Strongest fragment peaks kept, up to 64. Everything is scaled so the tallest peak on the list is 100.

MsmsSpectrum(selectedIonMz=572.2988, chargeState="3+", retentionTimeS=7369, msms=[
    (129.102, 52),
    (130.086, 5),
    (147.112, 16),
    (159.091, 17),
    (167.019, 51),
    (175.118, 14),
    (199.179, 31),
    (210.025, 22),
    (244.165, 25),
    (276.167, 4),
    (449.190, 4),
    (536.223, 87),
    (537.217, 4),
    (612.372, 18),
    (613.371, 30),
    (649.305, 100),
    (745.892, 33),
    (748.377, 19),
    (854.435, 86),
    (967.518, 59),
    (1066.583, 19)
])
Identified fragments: y_1 (175.118), y_3 (449.190), y_4 (536.223), y_5 (649.305), y_6 (748.377), b_8 (854.435), b_9 (967.518), b_10 (1066.583)
Likeliest peptide: AVRPLSDDLVISC(cam)NR - good, 90%
PTMs: carbamidomethylation on C13
Chemical formula: C71H123N23O24S
Calculated monoisotopic mass: 1713.8832 Da
Precursor mass error: -5.0 ppm
Share of listed intensity explained: 56%
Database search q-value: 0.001
Protein: Molybdenum cofactor guanylyltransferase (mobA, Q88HA3)
Position in protein: 43-57

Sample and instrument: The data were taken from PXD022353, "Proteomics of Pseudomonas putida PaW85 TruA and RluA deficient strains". This sample is of Pseudomonas putida KT2440 origin. The sample: strain: PaW85 (KT2440 isogenic); material: whole cells; genotype: rluA deletion; medium: M9 glucose + casamino acids; time: mid-log phase. Proteins were proteolysed with trypsin. Mass spectrometer: LTQ Orbitrap XL.